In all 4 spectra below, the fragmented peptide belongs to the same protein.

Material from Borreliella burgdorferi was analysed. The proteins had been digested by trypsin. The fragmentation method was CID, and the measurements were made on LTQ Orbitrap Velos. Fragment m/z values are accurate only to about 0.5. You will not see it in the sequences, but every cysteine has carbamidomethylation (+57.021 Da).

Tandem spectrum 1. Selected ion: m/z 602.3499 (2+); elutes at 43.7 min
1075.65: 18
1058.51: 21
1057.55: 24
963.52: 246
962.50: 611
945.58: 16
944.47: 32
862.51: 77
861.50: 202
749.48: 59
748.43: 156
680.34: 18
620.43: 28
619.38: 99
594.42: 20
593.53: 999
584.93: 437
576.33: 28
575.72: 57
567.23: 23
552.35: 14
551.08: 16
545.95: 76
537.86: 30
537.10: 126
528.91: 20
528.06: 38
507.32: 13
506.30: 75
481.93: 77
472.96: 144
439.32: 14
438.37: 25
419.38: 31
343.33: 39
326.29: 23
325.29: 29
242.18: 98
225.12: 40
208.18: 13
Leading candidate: LQTLELSSGKK
Certainty: high
Marked peaks:
mz,ion
419.38,y4
506.30,y5
619.38,y6
748.43,y7
861.50,y8
962.50,y9
481.93,y9^2
545.95,y10^2
242.18,b2
343.33,b3
1057.55,b10
944.47,y9-H2O
472.96,y9-H2O^2
537.10,y10-H2O^2
225.12,b2-NH3
325.29,b3-H2O
438.37,b4-H2O
567.23,b5-H2O
593.53,parent-H2O^2
507.32,y5 isotope
620.43,y6 isotope
749.48,y7 isotope
862.51,y8 isotope
963.52,y9 isotope
1058.51,b10 isotope

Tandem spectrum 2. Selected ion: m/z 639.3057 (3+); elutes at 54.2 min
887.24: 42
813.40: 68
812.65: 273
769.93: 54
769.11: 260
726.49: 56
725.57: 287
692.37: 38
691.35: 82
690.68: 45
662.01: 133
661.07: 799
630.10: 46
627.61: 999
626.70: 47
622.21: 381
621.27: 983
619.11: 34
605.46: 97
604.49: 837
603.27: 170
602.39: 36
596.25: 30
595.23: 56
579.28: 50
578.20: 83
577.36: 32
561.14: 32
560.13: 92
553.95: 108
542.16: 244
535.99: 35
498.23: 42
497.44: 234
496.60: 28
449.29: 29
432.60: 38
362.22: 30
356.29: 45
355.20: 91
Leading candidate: EYSSEITIESDGKSVSGK
Certainty: high
Marked peaks:
mz,ion
497.44,y10^2
553.95,y11^2
604.49,y12^2
661.07,y13^2
725.57,y14^2
769.11,y15^2
812.65,y16^2
542.16,y16^3
355.20,b6^2
627.61,b11^2
362.22,b3-H2O
578.20,b5-H2O
691.35,b6-H2O
692.37,b6-H2O isotope

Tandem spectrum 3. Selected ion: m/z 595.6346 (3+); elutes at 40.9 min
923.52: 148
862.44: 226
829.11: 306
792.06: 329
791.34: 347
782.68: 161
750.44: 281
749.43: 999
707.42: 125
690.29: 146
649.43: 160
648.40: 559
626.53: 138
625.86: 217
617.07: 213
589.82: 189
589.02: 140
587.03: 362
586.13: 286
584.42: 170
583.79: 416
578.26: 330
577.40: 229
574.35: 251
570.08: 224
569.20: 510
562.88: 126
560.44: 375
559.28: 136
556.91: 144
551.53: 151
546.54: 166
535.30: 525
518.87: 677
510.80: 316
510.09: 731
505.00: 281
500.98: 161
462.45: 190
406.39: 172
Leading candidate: KAKEYSSEITIESDGK
Certainty: high
Marked peaks:
mz,ion
406.39,y4
535.30,y5
648.40,y6
749.43,y7
862.44,y8
829.11,y15^2
707.42,b6
923.52,b8
462.45,b8^2
518.87,b9^2
569.20,b10^2
625.86,b11^2
791.34,b14^2
617.07,b11-H2O^2
782.68,b14-H2O^2
690.29,b12^2 or b6-NH3
589.82,parent-H2O^3
649.43,y6 isotope
750.44,y7 isotope

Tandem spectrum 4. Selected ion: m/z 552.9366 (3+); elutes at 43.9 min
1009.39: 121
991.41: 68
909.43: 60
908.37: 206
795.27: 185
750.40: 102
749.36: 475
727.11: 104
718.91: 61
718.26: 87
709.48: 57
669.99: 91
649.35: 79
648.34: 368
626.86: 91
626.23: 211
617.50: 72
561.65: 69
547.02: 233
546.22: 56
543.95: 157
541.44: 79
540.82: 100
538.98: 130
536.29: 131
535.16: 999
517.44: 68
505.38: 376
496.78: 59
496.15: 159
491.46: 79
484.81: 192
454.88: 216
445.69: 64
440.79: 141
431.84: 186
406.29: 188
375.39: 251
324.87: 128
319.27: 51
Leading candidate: AKEYSSEITIESDGK
Certainty: high
Marked peaks:
mz,ion
319.27,y3
535.16,y5
648.34,y6
749.36,y7
375.39,y7^2
431.84,y8^2
795.27,b7
908.37,b8
454.88,b8^2
1009.39,b9
505.38,b9^2
561.65,b10^2
626.23,b11^2
669.99,b12^2
727.11,b13^2
445.69,b8-H2O^2
718.26,b13-H2O^2
324.87,y6^2 or b6-H2O^2
496.15,y9^2 or b9-H2O^2
547.02,parent-H2O^3
536.29,y5 isotope
649.35,y6 isotope
750.40,y7 isotope
909.43,b8 isotope

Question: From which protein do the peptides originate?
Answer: Phosphocarrier protein HPr (ptsH, O51507).

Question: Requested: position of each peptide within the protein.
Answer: KAKEYSSEITIESDGK (25-40), AKEYSSEITIESDGK (26-40), EYSSEITIESDGKSVSGK (28-45), LQTLELSSGKK (50-60).

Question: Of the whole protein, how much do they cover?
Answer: The peptides include 32 of the 86 residues of the protein (37%).